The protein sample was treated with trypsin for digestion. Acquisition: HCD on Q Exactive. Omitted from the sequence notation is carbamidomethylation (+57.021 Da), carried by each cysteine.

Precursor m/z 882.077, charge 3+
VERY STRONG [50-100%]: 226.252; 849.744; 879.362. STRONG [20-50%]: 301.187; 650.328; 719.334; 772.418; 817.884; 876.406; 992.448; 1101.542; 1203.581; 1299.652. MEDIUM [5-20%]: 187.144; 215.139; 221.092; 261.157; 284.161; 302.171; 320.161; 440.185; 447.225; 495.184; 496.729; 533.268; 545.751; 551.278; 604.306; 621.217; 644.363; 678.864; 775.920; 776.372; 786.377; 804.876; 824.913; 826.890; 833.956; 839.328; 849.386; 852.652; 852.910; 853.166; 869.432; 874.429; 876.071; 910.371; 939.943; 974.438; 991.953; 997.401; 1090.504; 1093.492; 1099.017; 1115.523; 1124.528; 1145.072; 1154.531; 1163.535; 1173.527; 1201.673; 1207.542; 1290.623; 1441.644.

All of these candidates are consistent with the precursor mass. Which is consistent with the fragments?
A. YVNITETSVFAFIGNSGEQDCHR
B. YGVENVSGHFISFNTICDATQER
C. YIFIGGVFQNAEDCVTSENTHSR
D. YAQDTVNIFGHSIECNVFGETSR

Candidate B, YGVENVSGHFISFNTICDATQER. Matched ions (b and y): 0 for A, 19 for B, 0 for C and 0 for D.

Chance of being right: 0.99
Peak annotations:
m/z 187.144: int TI-CO
m/z 215.139: int TI
m/z 221.092: b2
m/z 320.161: b3
m/z 440.185: y7^2
m/z 496.729: y8^2
m/z 533.268: y4
m/z 545.751: b10^2
m/z 604.306: y5
m/z 719.334: y6
m/z 776.372: b14^2
m/z 817.884: b15-H2O^2
m/z 826.890: b15^2
m/z 874.429: b16-H2O^2
m/z 876.071: parent-H2O^3
m/z 876.406: parent-NH3^3
m/z 879.362: y7
m/z 974.438: y8-H2O
m/z 991.953: y17^2
m/z 992.448: y8
m/z 1090.504: b10
m/z 1093.492: y9
m/z 1154.531: y20-NH3^2
m/z 1203.581: b11
m/z 1207.542: y10
m/z 1290.623: b12
m/z 1441.644: y12